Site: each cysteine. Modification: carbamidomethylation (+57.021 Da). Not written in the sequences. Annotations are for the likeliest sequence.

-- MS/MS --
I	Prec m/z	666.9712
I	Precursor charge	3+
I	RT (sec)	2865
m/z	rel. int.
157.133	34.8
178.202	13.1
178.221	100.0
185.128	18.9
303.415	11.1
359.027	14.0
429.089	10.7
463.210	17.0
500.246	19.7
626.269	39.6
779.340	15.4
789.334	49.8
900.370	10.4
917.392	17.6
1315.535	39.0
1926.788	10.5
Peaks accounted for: 789.334 [y5] | 626.269 [y4] | 1315.535 [y10] | 157.133 [a2] | 500.246 [int. EQK(gg)] | 185.128 [b2] | 917.392 [y6] | 463.210 [y3] | 779.340 [y11++] | 900.370 [y6-NH3]
Peptide candidates: {"ALEQK(gg)PDDAQYYCQR": 0.99}
Modifications: a diglycine remnant of ubiquitin on K5
Molecular formula: C84H127N25O30S
Calculated monoisotopic mass: 1997.8901 Da
Error: +0.8 ppm
Intensity explained: 62%
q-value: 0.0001
Protein match: Protein SGT1 homolog (SUGT1, Q9Y2Z0)
Protein positions: 37-51
Neutral mass: 1997.892 Da

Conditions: The biological source of the sample is Homo sapiens. The sample: strain: HEK293T; material: cells; genotype: mysterin RING finger and RZ finger mutant (H4014N/H4509A) overexpression; extract: K-ε-GG ubiquitin remnant peptide enrichment. The digest was prepared with trypsin. Fragment spectra were generated by HCD and measured on Orbitrap Fusion Lumos.